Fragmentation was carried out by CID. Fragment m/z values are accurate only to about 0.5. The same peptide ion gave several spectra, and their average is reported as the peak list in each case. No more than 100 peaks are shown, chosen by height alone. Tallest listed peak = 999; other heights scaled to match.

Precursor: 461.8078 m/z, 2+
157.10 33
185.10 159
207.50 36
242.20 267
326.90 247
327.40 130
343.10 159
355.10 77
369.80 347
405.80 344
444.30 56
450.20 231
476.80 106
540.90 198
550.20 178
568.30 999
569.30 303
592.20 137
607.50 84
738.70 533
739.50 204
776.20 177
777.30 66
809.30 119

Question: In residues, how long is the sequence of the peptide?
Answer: The peptide has 9 residues.

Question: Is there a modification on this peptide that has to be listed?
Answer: No reportable modification.

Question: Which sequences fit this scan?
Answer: {"IAGLPKPVK": "almost certain"}

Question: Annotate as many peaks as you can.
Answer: a2 = 157.10, b2 = 185.10, b3 = 242.20, y3 = 343.10, b4 = 355.10, y7 2+ = 369.80, y5 = 568.30, y5 isotope = 569.30, y7 = 738.70, b8 = 776.20, b8 isotope = 777.30, y8 = 809.30

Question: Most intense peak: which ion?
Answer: m/z 568.30, ion y5, the last 5 residues (PKPVK), charge 1+.

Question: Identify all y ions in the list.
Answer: y3, y5, y7 and y8.